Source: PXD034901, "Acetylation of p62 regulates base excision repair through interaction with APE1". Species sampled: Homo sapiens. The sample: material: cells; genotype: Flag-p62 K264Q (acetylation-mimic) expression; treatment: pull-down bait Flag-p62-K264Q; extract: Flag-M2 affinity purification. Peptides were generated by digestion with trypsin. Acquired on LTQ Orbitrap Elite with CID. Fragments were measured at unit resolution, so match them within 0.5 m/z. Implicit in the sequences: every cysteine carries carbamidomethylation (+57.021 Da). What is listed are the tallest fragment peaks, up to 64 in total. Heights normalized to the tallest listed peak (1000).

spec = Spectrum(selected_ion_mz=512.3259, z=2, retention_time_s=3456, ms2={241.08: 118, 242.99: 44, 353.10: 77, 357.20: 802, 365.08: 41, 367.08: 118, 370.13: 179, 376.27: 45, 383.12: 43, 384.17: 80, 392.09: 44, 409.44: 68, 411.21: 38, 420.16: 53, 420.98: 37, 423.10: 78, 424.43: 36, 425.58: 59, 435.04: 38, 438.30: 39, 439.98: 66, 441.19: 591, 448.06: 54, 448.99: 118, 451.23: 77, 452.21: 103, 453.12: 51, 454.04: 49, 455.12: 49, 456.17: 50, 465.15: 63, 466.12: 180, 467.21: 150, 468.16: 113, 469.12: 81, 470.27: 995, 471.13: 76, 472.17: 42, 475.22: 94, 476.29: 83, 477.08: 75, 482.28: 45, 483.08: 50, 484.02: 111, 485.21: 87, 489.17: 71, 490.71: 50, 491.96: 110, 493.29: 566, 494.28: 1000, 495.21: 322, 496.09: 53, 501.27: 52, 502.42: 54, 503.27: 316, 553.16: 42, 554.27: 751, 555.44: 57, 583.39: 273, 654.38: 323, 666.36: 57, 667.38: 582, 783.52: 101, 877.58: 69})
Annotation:
- b2, 241.08
- y3, 357.20
- b3, 370.13
- b4-H2O, 423.10
- b4, 441.19
- y8^2+, 448.99
- y4, 470.27
- y4 isotope, 471.13
- precursor-H2O^2+, 503.27
- b5, 554.27
- b5 isotope, 555.44
- y5, 583.39
- y6, 654.38
- b6, 667.38
- y7, 783.52
- b8, 877.58
Candidates: {"(+27.99)-VLEALLPLK": "90%"}
Mods: formylation on the N-terminus
Share of listed intensity explained: 52%
Cleavages seen: 7 of 8
Source protein: Fatty acid synthase (FASN, P49327)
Residues: 2383-2391
Protein's organism: Homo sapiens
Order taken from the database: P7-L8